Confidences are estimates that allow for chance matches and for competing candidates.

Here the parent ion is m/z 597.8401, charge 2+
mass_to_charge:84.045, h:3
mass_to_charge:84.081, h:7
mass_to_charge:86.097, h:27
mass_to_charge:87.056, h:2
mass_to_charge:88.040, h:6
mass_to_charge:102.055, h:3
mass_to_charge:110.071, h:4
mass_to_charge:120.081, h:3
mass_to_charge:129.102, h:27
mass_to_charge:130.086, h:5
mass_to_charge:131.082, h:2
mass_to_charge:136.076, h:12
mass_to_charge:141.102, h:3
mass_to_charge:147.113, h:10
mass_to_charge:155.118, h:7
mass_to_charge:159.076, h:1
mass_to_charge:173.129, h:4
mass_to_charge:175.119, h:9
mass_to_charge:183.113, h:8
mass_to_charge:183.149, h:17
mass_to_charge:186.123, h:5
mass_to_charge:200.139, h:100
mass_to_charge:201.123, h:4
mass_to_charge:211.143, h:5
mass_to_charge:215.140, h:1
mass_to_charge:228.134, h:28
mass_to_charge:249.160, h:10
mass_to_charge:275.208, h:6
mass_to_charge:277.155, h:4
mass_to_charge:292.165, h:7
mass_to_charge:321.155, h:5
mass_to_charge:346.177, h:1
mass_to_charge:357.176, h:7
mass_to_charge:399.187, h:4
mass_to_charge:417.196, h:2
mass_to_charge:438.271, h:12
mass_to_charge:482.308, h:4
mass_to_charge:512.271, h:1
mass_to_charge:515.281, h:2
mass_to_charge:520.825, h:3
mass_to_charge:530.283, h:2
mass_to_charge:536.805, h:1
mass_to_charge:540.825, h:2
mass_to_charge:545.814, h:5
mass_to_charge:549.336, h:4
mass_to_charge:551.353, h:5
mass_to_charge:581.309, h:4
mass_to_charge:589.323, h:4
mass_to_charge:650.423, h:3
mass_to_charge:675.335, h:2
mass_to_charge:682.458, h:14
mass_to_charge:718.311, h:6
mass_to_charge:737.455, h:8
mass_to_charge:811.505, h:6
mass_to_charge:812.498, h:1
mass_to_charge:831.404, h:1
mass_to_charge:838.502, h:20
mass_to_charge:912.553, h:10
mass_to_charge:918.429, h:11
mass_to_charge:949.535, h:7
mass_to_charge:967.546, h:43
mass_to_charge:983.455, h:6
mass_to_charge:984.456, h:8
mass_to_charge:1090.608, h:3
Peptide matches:
  NIETSVIYKK (0.99)
Molecular formula: C54H91N13O17
Calculated monoisotopic mass: 1193.6656 Da
Share of listed intensity explained: 66%
Bonds covered: 8 of 9
Residues whose order the peaks leave open: N1-I2
Interpreted peaks: 147.113 y1, 275.208 y2, 438.271 y3, 551.353 y4, 650.423 y5, 737.455 y6, 838.502 y7, 967.546 y8, 228.134 b2, 357.176 b3, 129.102 y1-18, 130.086 y1-17, 949.535 y8-18, 87.056 a1, 200.139 a2, 589.323 precursor-17^2, 249.160 internal-IY-28, 277.155 internal-IY, 292.165 internal-YK, 417.196 internal-ETSV, 84.045 imm(E-18), 84.081 imm(K-17), 86.097 imm(L/I), 102.055 imm(E), 136.076 imm(Y)

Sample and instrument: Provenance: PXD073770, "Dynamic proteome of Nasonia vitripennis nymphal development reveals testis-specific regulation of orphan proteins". Material from Nasonia vitripennis was analysed. Proteins were cut into peptides with trypsin. Measurements were performed with Q Exactive HF as the instrument.